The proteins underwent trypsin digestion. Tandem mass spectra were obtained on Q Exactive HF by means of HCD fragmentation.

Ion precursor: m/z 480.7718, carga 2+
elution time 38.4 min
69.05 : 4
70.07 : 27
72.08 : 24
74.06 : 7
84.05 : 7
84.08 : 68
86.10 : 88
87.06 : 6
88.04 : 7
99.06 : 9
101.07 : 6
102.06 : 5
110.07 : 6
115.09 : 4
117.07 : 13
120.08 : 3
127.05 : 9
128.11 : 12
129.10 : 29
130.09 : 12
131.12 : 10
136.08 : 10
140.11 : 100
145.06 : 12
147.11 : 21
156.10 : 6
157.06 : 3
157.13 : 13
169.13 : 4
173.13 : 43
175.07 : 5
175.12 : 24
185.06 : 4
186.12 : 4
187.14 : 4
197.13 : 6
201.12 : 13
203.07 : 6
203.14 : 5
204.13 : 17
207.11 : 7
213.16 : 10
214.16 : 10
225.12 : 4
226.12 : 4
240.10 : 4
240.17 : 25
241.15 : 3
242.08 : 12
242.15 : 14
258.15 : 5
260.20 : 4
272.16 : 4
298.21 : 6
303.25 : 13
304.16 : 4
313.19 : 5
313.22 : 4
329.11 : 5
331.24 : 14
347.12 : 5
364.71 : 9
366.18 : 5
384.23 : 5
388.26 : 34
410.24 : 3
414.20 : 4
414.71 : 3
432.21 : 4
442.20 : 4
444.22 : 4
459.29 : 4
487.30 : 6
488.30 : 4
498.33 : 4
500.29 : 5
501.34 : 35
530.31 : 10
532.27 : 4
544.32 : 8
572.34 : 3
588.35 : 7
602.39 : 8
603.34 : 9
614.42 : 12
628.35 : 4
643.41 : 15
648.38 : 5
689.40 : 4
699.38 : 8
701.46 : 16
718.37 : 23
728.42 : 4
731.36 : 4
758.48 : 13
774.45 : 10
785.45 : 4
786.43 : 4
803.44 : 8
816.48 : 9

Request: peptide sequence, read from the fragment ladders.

From precursor m/z 480.7718 and charge 2+, the neutral mass comes to 959.529 Da.

From the C-terminus, the y series, with water plus one proton (19.018) as its origin:
y1 147.11: +128.09 = K
y2 204.13: +57.02 = G
y? 388.26: +184.13 = a gap that could be A + L/I
y? 501.34: +113.08 = L/I
y? 614.42: +113.08 = L/I
y? 701.46: +87.04 = S
y? 816.48: +115.02 = D
MH+ minus the last y ion: 144.06 = a gap that could be G + S

The b-ion series, read from the N-terminus, with a start of 1.007 (one proton):
b2 145.06: +144.05 = a gap that could be G + S
b4 347.12: +202.06 = a gap that could be A + M, or C + V, or D + S

These steps get as far as [144.05]DSLL[184.13]GK, leaving the gaps open. Each L may be isoleucine.

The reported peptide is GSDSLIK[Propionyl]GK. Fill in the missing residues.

144.05 = GS (calculated 144.053)
184.13 = K[Propionyl] (calculated 184.121)
Calculated mass 959.529 Da; observed 959.529 Da.

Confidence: very likely
Fragment matches:
86.10	immonium L/I
84.08	immonium K-NH3
501.34	y4
388.26	y3
129.10	y1-H2O
147.11	y1
204.13	y2
701.46	y6
117.07	a2
614.42	y5
145.06	b2
242.08	b3-H2O
130.09	y1-NH3
127.05	b2-H2O
816.48	y7
88.04	immonium D
329.11	b4-H2O
347.12	b4
498.33	internal-SLIK[Propionyl]
442.20	b5-H2O
186.12	y2-H2O